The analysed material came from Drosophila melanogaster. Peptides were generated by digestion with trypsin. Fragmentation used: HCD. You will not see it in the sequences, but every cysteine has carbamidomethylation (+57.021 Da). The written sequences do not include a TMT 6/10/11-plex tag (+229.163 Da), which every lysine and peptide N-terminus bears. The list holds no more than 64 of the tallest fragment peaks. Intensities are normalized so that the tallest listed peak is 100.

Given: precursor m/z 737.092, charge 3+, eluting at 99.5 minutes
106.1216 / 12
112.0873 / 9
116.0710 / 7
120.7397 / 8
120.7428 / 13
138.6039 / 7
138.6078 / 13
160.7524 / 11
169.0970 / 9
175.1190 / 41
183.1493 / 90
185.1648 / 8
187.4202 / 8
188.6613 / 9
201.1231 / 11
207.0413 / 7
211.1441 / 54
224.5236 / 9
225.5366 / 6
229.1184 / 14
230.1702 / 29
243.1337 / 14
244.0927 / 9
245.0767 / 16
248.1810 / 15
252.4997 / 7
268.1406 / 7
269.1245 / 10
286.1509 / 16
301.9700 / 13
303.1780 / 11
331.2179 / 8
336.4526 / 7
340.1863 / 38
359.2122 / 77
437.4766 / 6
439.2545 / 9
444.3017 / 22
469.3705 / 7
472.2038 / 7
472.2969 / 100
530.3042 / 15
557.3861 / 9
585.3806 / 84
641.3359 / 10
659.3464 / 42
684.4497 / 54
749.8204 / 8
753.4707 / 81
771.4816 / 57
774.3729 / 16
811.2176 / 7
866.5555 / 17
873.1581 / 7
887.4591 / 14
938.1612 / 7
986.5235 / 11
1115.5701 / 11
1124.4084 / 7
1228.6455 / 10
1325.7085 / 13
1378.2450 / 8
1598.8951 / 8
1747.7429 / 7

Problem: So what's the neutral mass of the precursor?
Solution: Mass (neutral) 2208.254 Da, computed as (m/z − 1.00728) × 3.

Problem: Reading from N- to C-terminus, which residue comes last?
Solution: R, that is, arginine.

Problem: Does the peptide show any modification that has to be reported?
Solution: None.

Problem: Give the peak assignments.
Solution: 175.1190 = y1; 303.1780 = y2; 530.3042 = y4; 659.3464 = y5; 774.3729 = y6; 887.4591 = y7; 986.5235 = y8; 1115.5701 = y9; 1228.6455 = y10; 1325.7085 = y11; 359.2122 = b1; 472.2969 = b2; 585.3806 = b3; 684.4497 = b4; 771.4816 = b5; 286.1509 = y2-17; 641.3359 = y5-18; 753.4707 = b5-18; 866.5555 = b6-18; 331.2179 = a1; 444.3017 = a2; 557.3861 = a3; 183.1493 = internal IP-28; 201.1231 = internal SI; 211.1441 = internal IP; 229.1184 = internal EV; 243.1337 = internal LE; 244.0927 = internal EN; 245.0767 = internal DE; 340.1863 = internal PLE; 439.2545 = internal PLEV; 472.2038 = internal LDEN; 112.0873 = immonium R-17; 230.1702 = cleaved tag

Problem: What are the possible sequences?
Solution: {"EIIVSIPLEVLDENLQR": "99%"}

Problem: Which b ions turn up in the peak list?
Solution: b1, b2, b3, b4 and b5.

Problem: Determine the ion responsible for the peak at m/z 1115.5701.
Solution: The signal at m/z 1115.5701 corresponds to y9, namely the last 9 residues (EVLDENLQR), charge 1+.